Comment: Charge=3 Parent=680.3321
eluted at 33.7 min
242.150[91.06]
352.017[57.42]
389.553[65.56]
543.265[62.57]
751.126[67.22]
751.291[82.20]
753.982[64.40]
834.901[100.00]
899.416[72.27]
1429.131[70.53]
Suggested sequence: unassigned
Observed mass: 2037.974 Da

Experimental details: The sample comes from Mus musculus. Protease used: trypsin. Fragmentation by HCD; spectra measured on Orbitrap Exploris 480.